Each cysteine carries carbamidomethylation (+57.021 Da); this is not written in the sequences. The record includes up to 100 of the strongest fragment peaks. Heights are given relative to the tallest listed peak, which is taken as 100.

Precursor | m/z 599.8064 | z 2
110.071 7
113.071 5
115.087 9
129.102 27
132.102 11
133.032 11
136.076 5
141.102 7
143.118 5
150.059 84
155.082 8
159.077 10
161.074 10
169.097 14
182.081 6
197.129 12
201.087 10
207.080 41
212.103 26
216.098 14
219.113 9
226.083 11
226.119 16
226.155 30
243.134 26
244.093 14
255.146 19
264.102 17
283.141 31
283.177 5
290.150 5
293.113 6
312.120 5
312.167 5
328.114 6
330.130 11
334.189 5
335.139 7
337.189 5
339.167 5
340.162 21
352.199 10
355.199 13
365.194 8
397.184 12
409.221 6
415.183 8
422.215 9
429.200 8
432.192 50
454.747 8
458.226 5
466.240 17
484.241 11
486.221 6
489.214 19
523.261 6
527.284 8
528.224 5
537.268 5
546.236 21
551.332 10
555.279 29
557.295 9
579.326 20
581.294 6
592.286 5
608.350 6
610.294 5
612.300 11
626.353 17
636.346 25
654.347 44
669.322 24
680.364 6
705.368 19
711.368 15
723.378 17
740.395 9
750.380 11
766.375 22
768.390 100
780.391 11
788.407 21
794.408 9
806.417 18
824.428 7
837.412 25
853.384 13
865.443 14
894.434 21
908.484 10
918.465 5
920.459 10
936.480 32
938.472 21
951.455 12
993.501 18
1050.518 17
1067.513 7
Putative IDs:
1. LTHGGLGSTNEL | 99%
Modifications: none; Calculated mass: 1197.5990 Da; Precursor error: -0.6 ppm; Bonds covered: 9 of 11; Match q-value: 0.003; Observed mass: 1197.598 Da
Fragment annotation: imm H (110.071), y1 (132.102), b2-H2O (197.129), y2-H2O (243.134), b3-H2O (334.189), b3 (352.199), b4 (409.221), y4-H2O (458.226), b5 (466.240), a6 (551.332), b6 (579.326), a7 (608.350), b7 (636.346), b8-H2O (705.368), b8 (723.378), b9-H2O (806.417), b9 (824.428), b10-H2O (920.459), b10 (938.472), b11 (1067.513)

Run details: The material is from Caenorhabditis elegans. Recorded for this sample: strain: syp-4::ha(ie29); gfp::cosa-1(meIs8); genotype: HA-tagged SYP-4, GFP-tagged COSA-1; material: meiotic nuclei from germline; time: young adult (48 hours after L1); medium: peptone-enriched nematode growth medium with E. coli OP50; treatment: bait: anti-HA antibody (SYP-4::HA); extract: anti-HA immunoprecipitation, in-gel digestion. Digestion: chymotrypsin.